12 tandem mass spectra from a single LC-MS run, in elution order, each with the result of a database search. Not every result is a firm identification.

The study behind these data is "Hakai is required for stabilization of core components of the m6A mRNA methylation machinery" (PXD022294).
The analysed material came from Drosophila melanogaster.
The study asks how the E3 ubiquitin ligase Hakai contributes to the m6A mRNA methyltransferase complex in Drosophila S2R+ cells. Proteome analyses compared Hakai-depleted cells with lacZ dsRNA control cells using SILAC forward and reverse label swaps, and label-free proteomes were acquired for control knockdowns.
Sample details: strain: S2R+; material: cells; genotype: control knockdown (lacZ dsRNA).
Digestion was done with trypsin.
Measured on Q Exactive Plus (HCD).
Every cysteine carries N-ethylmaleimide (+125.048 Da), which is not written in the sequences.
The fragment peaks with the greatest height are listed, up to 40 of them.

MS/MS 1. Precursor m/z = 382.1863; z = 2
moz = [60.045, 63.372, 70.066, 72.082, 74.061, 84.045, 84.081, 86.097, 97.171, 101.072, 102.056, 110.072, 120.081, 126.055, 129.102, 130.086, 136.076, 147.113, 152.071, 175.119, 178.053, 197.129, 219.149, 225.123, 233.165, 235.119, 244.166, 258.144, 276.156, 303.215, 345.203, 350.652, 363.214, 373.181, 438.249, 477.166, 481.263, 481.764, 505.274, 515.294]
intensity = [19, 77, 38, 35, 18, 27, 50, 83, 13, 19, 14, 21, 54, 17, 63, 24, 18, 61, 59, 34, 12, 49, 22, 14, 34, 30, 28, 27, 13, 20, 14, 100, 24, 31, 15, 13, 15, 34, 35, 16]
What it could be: unknown

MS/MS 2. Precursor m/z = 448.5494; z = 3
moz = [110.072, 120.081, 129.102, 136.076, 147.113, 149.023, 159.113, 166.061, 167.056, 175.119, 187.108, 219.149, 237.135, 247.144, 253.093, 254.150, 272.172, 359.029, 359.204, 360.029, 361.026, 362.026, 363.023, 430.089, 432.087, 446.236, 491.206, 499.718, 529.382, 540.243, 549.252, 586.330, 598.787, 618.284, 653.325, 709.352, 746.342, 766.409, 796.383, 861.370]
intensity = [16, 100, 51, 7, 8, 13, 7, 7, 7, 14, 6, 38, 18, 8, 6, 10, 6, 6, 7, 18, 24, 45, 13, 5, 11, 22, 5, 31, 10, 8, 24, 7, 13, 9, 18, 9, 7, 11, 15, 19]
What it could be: no reliable match

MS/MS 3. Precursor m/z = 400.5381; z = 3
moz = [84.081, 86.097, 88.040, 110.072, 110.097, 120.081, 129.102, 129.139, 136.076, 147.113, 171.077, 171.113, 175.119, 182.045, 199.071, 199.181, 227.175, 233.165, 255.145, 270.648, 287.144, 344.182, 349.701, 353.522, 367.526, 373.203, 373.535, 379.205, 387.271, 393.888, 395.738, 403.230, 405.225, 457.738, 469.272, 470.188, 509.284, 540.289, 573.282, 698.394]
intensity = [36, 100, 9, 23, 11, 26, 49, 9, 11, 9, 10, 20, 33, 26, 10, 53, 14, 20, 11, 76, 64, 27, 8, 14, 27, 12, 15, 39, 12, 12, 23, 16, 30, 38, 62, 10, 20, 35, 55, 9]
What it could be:
  DM[Oxidation]FSRPFRK (60%)
Assignments:
mz,ion
469.272,y7^2
129.102,y1-H2O
379.205,precursor-CH4SO^3
84.081,immonium K-NH3
120.081,immonium F
395.738,y6^2
199.071,b2-CH4SO
88.040,a1
147.113,y1

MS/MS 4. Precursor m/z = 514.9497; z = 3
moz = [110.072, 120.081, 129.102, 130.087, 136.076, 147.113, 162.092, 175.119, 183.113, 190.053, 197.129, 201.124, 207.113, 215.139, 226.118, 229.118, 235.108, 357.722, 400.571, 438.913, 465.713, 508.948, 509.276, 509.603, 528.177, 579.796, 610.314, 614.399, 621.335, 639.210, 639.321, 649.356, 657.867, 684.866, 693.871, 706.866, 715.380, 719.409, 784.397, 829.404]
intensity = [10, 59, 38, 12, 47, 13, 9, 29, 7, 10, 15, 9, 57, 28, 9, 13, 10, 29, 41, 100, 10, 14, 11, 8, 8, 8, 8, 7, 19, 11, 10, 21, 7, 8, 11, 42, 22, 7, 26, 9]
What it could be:
  LDDTVRELAAQRR (75%)
Assignments:
mz,ion
438.913,y11^3
706.866,y12-NH3^2
400.571,y10^3
175.119,y1
357.722,y6^2
715.380,y12^2
649.356,y11-NH3^2
508.948,precursor-H2O^3
229.118,b2
509.276,precursor-NH3^3
201.124,a2
829.404,b7
684.866,b12^2
657.867,y11^2

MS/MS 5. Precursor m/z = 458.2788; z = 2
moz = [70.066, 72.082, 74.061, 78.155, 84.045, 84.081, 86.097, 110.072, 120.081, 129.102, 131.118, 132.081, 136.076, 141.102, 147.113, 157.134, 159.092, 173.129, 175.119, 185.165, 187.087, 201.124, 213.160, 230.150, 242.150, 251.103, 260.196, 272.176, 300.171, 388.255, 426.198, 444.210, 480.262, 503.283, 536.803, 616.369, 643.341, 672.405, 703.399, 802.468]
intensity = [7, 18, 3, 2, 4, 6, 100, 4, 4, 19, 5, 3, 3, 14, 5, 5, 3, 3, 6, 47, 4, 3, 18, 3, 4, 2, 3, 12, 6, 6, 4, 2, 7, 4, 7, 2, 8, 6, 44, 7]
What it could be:
  IVSIDGAIK (95%)
Cleavages seen: 7 of 8
Assignments:
mz,ion
86.097,immonium L/I
185.165,a2
703.399,y7
129.102,y1-H2O
72.082,immonium V
213.160,b2
802.468,y8
84.081,immonium K-NH3
300.171,y6-NH3^2
388.255,y4
147.113,y1
503.283,y5
242.150,internal-GAI
201.124,internal-SI
260.196,y2
173.129,internal-SI-CO
616.369,y6

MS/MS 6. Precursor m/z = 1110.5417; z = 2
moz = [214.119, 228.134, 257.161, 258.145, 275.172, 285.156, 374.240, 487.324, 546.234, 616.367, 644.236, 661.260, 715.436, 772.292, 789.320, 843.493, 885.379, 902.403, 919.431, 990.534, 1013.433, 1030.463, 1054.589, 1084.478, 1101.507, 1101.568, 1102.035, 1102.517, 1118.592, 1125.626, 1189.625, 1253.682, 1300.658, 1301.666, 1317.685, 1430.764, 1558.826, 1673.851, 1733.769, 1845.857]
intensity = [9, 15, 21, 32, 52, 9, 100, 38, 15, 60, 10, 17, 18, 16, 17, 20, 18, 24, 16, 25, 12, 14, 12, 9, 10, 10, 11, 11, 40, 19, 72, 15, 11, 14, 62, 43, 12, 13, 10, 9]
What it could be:
  LSHGQSIPGSPKELQDM[Oxidation]DHK (85%)
Cleavages seen: 5 of 19
Assignments:
mz,ion
1189.625,b12
902.403,y7
885.379,y7-NH3
789.320,y6
661.260,y5
772.292,y6-NH3
546.234,y4
1301.666,b13-H2O+i
1013.433,y8-H2O
1300.658,b13-H2O
1102.035,precursor-NH3^2
644.236,y5-NH3

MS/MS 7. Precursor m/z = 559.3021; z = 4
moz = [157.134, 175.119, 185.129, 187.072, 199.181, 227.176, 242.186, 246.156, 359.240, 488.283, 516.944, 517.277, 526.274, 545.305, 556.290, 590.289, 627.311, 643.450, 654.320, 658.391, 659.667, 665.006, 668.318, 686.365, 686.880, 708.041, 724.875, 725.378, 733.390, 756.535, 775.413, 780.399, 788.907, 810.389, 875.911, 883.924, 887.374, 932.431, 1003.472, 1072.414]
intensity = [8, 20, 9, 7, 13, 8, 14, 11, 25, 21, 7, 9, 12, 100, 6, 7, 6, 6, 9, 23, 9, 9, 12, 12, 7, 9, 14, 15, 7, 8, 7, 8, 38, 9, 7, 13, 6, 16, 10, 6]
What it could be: no peptide assigned

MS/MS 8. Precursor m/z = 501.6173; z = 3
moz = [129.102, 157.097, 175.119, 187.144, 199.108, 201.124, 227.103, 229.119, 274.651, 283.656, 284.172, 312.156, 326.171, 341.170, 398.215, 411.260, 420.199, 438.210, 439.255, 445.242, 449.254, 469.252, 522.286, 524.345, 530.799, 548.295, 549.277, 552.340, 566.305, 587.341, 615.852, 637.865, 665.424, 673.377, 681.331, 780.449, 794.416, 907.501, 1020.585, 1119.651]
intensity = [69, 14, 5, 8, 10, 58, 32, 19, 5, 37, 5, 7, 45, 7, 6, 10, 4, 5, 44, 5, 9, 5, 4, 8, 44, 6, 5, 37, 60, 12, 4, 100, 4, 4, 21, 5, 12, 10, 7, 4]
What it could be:
  GVPEVIIIDPANHK picked at isotope +1 (90%)
Cleavages seen: 10 of 13
Assignments:
mz,ion
129.102,a2
566.305,y5
326.171,internal-VPE
439.255,internal-PEVI
283.656,y5^2
552.340,internal-PEVII
681.331,y6
157.097,b2
794.416,y7
907.501,y8
449.254,y12^3
1020.585,y9
341.170,y6^2
398.215,y3
549.277,y5-NH3
469.252,y4
284.172,y2
1119.651,y10
665.424,internal-PEVIII
673.377,y12^2
420.199,internal-PANH
615.852,y11-H2O^2

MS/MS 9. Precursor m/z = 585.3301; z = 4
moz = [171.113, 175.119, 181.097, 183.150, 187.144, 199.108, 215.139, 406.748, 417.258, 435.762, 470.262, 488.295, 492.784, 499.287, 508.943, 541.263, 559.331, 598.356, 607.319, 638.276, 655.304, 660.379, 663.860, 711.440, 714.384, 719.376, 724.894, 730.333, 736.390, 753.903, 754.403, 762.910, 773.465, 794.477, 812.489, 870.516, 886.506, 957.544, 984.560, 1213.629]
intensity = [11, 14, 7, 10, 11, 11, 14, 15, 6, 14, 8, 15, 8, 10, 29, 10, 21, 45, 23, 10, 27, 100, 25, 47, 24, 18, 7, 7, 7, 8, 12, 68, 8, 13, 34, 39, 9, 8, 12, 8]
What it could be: no confident match
Several fragments fit a peptide of similar m/z: KLQEVLTPTLNDNPITAANKR/4 at m/z 584.83, with y1 175.119, y3 417.258, y4 488.295, b4 499.287, y5 559.331, b5 598.356, y6 660.379, b6 711.440, y7 773.465, b7 812.489, y8 870.516, y9 984.560, y11 1213.629

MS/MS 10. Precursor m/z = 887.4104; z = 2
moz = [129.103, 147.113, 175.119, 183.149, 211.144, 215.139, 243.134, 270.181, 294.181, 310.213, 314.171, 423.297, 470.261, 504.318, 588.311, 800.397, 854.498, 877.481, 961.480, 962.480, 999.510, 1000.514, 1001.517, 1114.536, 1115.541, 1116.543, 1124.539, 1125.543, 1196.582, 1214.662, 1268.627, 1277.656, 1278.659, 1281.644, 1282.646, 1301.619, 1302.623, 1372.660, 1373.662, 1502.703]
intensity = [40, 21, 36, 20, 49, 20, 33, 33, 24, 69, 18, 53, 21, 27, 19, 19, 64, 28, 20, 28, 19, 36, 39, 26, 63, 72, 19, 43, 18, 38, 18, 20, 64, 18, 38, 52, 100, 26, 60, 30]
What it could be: no peptide assigned

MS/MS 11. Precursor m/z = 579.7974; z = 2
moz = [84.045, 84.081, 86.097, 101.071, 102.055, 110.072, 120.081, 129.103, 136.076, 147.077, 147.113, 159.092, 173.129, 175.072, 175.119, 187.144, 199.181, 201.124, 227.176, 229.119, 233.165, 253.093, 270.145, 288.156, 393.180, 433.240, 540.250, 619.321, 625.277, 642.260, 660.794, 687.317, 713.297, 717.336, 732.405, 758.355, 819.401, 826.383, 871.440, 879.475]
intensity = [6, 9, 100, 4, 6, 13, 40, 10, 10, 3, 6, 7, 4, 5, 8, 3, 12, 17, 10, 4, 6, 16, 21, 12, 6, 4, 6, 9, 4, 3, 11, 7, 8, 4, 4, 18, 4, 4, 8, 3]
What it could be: unassigned

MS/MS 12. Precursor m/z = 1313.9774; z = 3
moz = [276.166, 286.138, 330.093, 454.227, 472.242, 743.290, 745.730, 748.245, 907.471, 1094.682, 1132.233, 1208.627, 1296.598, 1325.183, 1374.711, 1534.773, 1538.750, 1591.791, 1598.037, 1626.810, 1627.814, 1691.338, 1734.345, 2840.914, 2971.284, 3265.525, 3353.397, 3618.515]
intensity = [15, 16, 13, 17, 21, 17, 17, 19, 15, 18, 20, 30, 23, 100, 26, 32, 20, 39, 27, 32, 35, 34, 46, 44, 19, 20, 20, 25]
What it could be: no reliable match